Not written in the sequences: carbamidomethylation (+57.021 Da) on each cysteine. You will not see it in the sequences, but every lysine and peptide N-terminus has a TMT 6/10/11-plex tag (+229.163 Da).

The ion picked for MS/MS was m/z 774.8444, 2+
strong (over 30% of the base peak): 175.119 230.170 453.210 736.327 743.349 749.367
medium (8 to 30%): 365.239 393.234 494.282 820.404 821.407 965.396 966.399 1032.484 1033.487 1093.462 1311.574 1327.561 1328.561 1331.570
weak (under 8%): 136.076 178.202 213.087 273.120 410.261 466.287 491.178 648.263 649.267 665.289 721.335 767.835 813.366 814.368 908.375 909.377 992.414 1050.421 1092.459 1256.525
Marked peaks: 136.076 imm(Y); 175.119 y1; 230.170 tag ion; 273.120 y2-NH3; 365.239 a1; 393.234 b1; 453.210 y3; 466.287 a2; 491.178 int PDYD; 494.282 b2; 648.263 y5-NH3; 665.289 y5; 736.327 y6; 749.367 b5-CH4SO; 813.366 b5; 820.404 b6-CH4SO; 908.375 y8; 1032.484 b8-CH4SO; 1092.459 y10-CH4SO
Sequence: YTM(+15.99)GDAPDYDR, probability 0.99
Calculated monoisotopic mass: 1547.6765 Da | Precursor error: -1.5 ppm | Explained intensity: 48% | Bonds covered: 7 of 10 | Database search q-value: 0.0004 | Measured neutral mass: 1547.674 Da | Order taken from the database: G4-D5, P7-D8, Y9-D10

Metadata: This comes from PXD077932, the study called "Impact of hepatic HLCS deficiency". Sample organism: Mus musculus. Enzyme: trypsin. Data were collected with HCD fragmentation on Orbitrap Fusion Lumos.